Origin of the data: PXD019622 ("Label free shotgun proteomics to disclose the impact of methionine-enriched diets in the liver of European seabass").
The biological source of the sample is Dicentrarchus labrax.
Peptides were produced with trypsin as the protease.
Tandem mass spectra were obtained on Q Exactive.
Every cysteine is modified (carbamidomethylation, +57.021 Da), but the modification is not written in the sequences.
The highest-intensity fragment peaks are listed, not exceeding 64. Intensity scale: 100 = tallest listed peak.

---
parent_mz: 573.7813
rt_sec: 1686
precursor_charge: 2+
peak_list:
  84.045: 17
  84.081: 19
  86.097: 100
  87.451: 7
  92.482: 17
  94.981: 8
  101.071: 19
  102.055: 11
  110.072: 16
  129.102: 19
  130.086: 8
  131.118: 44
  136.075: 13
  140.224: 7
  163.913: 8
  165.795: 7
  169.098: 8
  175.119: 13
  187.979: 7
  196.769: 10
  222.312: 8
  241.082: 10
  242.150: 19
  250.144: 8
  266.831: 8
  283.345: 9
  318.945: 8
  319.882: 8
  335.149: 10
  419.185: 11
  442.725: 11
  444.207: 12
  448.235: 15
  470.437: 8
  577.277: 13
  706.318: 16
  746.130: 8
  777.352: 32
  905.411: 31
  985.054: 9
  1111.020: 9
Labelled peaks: y_1+ +R (175.119); y_2+ +C (335.149); y_3+ +L (448.235); y_4+ +E (577.277); y_5+ +E (706.318); y_6+ +A (777.352); y_7+ +Q (905.411); b_2+ +LQ (242.150); y_7-H2O++ (444.207); E-H2O immonium (84.045); L/I immonium (86.097); Q immonium (101.071); E immonium (102.055)
Peptide matches:
  LQQAEELCR: very strong, 99%
Calculated monoisotopic mass: 1145.5499 Da
Matched intensity: 50%
Bonds covered: 7 of 8
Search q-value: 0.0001
From protein: Signal recognition particle subunit SRP72 (srp72, A0A8C4EPP8)
Position in protein: 200-208
Organism: Dicentrarchus labrax
Measured neutral mass: 1145.548 Da